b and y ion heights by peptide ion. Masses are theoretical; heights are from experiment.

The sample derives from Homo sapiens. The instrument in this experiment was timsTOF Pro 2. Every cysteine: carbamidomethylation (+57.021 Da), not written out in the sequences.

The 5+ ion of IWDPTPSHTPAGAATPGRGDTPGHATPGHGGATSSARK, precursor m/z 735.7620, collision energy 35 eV
300.171 / 55 b2, 374.251 / 25 y3, 415.198 / 100 b3, 417.725 / 4 y9^2+, 461.283 / 15 y4, 467.725 / 12 b8^2+
486.254 / 59 y10^2+, 548.315 / 21 y5, 563.292 / 44 y12^2+, 613.298 / 80 b5, 613.815 / 37 y13^2+, 630.804 / 57 b12^2+
649.334 / 56 y14^2+, 649.363 / 37 y6, 720.400 / 32 y7, 746.374 / 36 y16^2+, 752.365 / 28 b15^2+, 777.421 / 11 y8
794.901 / 35 y17^2+, 797.383 / 50 b7, 829.402 / 48 b17^2+, 834.443 / 48 y9, 845.424 / 48 y18^2+, 907.453 / 18 b18^2+
931.449 / 26 y20^2+, 934.442 / 16 b8, 971.502 / 31 y10, 993.477 / 32 b20^2+, 1028.523 / 43 y11, 1035.489 / 42 b9
1086.536 / 33 y23^2+, 1092.527 / 15 b22^2+, 1121.038 / 15 b23^2+, 1125.576 / 35 y12, 1137.060 / 25 y24^2+, 1172.579 / 47 y25^2+
1203.579 / 14 b11, 1226.624 / 14 y13, 1275.610 / 38 b26^2+, 1320.653 / 3 y29^2+

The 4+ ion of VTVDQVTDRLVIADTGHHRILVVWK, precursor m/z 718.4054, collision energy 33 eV
432.261 / 26 y3, 507.764 / 49 b9^2+, 531.329 / 27 y4, 564.306 / 9 b10^2+, 613.841 / 77 b11^2+, 673.396 / 72 y11^2+
730.910 / 100 y12^2+, 822.970 / 57 y14^2+, 872.504 / 48 y15^2+, 1127.605 / 42 b10, 1226.674 / 43 b11

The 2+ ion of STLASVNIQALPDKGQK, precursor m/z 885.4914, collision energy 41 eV
332.193 / 56 y3, 460.288 / 100 y4, 575.315 / 53 y5, 672.367 / 62 y6, 673.352 / 45 b7, 785.452 / 99 y7
786.436 / 53 b8, 856.489 / 46 y8, 914.494 / 76 b9, 984.547 / 43 y9, 1097.631 / 45 y10, 1098.615 / 44 b11
1211.674 / 70 y11, 1468.812 / 47 y14

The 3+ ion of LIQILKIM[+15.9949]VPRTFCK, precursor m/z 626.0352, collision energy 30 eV
355.234 / 32 b3, 454.212 / 5 y3, 468.318 / 50 b4, 581.402 / 38 b5, 648.352 / 66 y10^2+, 704.894 / 58 y11^2+
761.436 / 70 y12^2+, 825.465 / 100 y13^2+, 1054.517 / 39 y8

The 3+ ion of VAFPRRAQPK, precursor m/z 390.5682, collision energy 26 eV
244.166 / 44 y2, 364.222 / 54 b6^2+, 426.762 / 55 y7^2+, 463.770 / 87 b8^2+, 500.296 / 40 y8^2+, 535.815 / 100 y9^2+
599.362 / 27 y5, 755.464 / 22 y6, 798.473 / 15 b7, 852.516 / 22 y7

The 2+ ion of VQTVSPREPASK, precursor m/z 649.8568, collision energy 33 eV
329.182 / 60 b3, 402.235 / 35 y4, 428.250 / 28 b4, 531.277 / 29 y5, 784.431 / 30 y7, 871.463 / 35 y8
970.532 / 19 y9, 1071.579 / 100 y10, 1152.601 / 25 b11, 1199.638 / 11 y11

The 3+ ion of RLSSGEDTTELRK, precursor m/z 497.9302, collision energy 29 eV
270.192 / 27 b2, 303.214 / 29 y2, 323.698 / 24 y5^2+, 357.224 / 22 b3, 374.222 / 35 y6^2+, 416.298 / 35 y3
431.735 / 33 y7^2+, 444.257 / 50 b4, 496.256 / 43 y8^2+, 501.278 / 100 b5, 524.767 / 32 y9^2+, 545.341 / 89 y4
630.321 / 54 b6, 646.388 / 65 y5, 673.339 / 20 b12^2+, 745.348 / 50 b7, 747.436 / 39 y6, 846.395 / 19 b8
862.463 / 34 y7, 947.443 / 16 b9, 1076.485 / 26 b10

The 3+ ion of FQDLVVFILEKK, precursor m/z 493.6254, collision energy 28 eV
275.208 / 64 y2, 315.713 / 69 y5^2+, 389.247 / 99 y6^2+, 391.161 / 69 b3, 404.250 / 30 y3, 488.315 / 19 y8^2+
504.245 / 56 b4, 517.334 / 100 y4, 602.371 / 73 y10^2+, 603.314 / 42 b5, 630.419 / 67 y5, 702.382 / 30 b6
777.487 / 71 y6, 849.451 / 46 b7, 876.555 / 54 y7, 975.624 / 25 y8

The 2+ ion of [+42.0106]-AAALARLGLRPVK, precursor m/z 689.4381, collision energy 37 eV
343.234 / 55 y3, 596.352 / 25 b6, 669.441 / 48 y6, 709.436 / 93 b7, 766.457 / 61 b8, 782.525 / 64 y7
879.541 / 100 b9, 1009.663 / 63 y9, 1035.642 / 69 b10